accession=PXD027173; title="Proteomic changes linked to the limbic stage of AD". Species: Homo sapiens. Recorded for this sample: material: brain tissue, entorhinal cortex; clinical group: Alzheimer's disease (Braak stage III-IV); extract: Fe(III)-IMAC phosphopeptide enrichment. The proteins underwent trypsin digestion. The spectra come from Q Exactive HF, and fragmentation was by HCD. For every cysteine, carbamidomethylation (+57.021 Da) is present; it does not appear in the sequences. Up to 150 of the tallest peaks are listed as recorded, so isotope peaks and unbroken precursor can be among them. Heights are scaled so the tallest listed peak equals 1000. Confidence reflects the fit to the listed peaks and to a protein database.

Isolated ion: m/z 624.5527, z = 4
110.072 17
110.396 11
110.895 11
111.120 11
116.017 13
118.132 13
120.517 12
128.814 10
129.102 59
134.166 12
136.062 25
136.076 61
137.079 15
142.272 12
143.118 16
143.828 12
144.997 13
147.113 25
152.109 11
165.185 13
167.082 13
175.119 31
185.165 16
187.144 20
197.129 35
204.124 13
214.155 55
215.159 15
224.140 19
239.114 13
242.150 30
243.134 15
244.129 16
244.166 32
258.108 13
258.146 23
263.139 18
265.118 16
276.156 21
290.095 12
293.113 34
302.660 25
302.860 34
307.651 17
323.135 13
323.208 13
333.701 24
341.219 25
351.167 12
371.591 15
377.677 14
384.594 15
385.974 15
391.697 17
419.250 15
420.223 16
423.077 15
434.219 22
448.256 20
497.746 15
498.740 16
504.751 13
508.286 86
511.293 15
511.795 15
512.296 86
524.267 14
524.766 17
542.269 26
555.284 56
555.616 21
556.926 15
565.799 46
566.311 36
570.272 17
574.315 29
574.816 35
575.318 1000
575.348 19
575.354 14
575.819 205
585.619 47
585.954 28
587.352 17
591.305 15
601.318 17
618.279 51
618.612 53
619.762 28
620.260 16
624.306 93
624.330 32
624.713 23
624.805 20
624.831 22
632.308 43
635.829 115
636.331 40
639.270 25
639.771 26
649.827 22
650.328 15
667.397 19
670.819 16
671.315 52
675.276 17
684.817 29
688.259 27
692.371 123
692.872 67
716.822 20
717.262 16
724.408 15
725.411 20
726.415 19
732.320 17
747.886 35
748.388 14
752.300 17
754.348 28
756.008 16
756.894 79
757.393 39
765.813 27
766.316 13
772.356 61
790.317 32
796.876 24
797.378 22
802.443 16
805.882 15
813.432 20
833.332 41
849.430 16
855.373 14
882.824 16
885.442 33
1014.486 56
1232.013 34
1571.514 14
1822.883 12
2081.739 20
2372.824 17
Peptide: RQEGAETLELS[Phospho]ADGRPVTTQTR
Chance of being right: 99%
Formula: C98H168N33O41P
Calculated monoisotopic mass: 2494.1813 Da
Mass error: +0.2 ppm
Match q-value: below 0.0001
Protein match: Vesicular glutamate transporter 1 (SLC17A7, Q9P2U7)
Taxon: Homo sapiens
Neutral mass: 2494.182 Da
What each peak is: y13-98^2+ (692.37), y12-98^2+ (635.83), y9^2+ (508.29), y14-98^2+ (756.89), y13-98^2+ isotope (692.87), b7 (772.36), b10-18^2+ (555.28), b9 (1014.49), b6 (671.32), y10^2+ (565.80), y12-98^2+ isotope (636.33), y14-98^2+ isotope (757.39), b8 (885.44), y1 (175.12), y12^2+ (684.82), b7-18 (754.35), b5 (542.27), b11-17^2+ isotope (639.77), b11-17^2+ (639.27), y14-18^2+ (796.88), b8-18^2+ (434.22), y14-18^2+ isotope (797.38), y15-98^2+ (813.43), y11^2+ (601.32), b9-18^2+ (498.74), y7 (802.44), y14^2+ (805.88), b7-18^2+ (377.68), internal-EGA (258.11)